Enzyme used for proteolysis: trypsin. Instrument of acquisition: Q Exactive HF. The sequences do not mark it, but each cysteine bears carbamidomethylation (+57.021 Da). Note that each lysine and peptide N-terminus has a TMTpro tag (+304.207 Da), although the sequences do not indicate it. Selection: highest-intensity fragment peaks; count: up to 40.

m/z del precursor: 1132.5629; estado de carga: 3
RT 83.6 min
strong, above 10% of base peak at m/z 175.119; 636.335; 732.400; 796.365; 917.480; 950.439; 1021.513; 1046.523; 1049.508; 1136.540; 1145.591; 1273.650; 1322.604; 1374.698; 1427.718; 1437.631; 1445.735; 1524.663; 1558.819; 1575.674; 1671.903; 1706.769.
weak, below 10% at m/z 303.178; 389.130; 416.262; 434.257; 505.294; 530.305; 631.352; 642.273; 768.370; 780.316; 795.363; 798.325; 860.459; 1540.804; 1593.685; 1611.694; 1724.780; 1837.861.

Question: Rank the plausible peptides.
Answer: EAMCPGVSGEDSSLLLATQVEGQTTNLQR (99%)

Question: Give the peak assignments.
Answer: 1049.508 -> b7+, 796.365 -> b4+, 1046.523 -> y9+, 917.480 -> y8+, 1374.698 -> y12+, 1445.735 -> y13+, 1145.591 -> y10+, 1136.540 -> b8+, 636.335 -> b3+, 950.439 -> b6+, 1558.819 -> y14+, 1273.650 -> y11+, 732.400 -> y6+, 1322.604 -> b10+, 1706.769 -> b14-H2O+, 1524.663 -> b12+, 1021.513 -> a7+, 1437.631 -> b11+, 175.119 -> y1+, 1427.718 -> y13-H2O+, 1671.903 -> y15+, 631.352 -> y5+, 389.130 -> internal MCP, 530.305 -> y4+, 1837.861 -> b15+, 303.178 -> y2+, 1593.685 -> b13-H2O+, 768.370 -> a4+, 1724.780 -> b14+, 416.262 -> y3+, 860.459 -> y7+, 1611.694 -> b13+, 505.294 -> b2+, 434.257 -> b1+, 1540.804 -> y14-H2O+